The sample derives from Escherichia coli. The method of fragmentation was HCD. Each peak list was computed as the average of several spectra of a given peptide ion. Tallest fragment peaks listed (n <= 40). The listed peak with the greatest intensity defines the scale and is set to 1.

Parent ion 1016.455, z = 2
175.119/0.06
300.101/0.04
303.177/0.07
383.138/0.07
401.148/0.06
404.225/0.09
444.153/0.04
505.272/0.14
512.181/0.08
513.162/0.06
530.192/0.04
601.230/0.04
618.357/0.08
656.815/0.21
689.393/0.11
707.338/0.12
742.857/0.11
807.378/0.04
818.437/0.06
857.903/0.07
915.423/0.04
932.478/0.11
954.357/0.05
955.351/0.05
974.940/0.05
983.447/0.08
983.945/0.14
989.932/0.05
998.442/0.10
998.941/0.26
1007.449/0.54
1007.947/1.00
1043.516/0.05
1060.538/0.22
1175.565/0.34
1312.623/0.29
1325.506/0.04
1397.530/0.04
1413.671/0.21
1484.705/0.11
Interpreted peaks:
* 175.119 = y1 +R
* 303.177 = y3 +GA
* 404.225 = y4 +T
* 505.272 = y5 +T
* 618.357 = y6 +L
* 689.393 = y7 +A
* 818.437 = y8 +E
* 932.478 = y9 +N
* 1060.538 = y10 +Q
* 1175.565 = y11 +D
* 1312.623 = y12 +H
* 656.815 = y12++
* 1413.671 = y13 +T
* 707.338 = y13++
* 1484.705 = y14 +A
* 742.857 = y14++
* 807.378 = y15++ +E
* 1043.516 = y10-NH3
* 401.148 = b3-H2O
* 530.192 = b4-H2O
* 601.230 = b5-H2O
* 954.357 = b8-H2O
* 955.351 = b8-NH3
* 1325.506 = b11-H2O
* 1397.530 = b12-NH3
* 1007.449 = p-H2O++
* 1007.947 = p-NH3++
Possible peptides:
1. M(ox)NT(prop)EATHDQNEALTTGAR (99%)
Modifications: oxidation on M1 and propionylation on T3 | Chemical formula: C80H130N26O34S | Monoisotopic mass: 2030.8963 Da | Bonds covered: 14 of 17 | Taxon: Escherichia coli | Order not fixed by the main ion series: M1-T3, G16-A17